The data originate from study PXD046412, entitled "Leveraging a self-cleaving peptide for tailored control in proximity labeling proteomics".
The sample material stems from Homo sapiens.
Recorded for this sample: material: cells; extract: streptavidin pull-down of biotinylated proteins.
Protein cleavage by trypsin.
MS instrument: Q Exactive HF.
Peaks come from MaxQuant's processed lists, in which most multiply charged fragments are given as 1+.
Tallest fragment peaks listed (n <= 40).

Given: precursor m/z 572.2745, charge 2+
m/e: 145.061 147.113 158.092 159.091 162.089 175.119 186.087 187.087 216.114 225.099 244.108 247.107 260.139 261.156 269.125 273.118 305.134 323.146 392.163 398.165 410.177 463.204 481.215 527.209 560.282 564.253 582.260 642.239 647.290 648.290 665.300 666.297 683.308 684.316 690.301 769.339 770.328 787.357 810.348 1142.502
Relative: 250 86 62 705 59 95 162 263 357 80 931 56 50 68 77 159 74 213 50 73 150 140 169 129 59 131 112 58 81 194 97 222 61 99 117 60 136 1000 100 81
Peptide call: GWIPGNEENK (confidence 99%)
Calculated monoisotopic mass: 1142.5356 Da | Mass error: -1.0 ppm | Intensity explained: 52% | Backbone bonds with an ion: 5 of 9 | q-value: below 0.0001 | Protein match: Myoferlin (MYOF, Q9NZM1) | Location: 1819-1828 | Taxon: Homo sapiens | Order not shown by the fragments: G1-W2, G5-E8
Marked peaks:
m/z 147.113: y1+
m/z 159.091: immonium W
m/z 216.114: a2+
m/z 244.108: b2+
m/z 261.156: y2+
m/z 269.125: internal-PGN
m/z 398.165: internal-PGNE
m/z 527.209: internal-PGNEE
m/z 690.301: y6+
m/z 770.328: y7-NH3+
m/z 787.357: y7+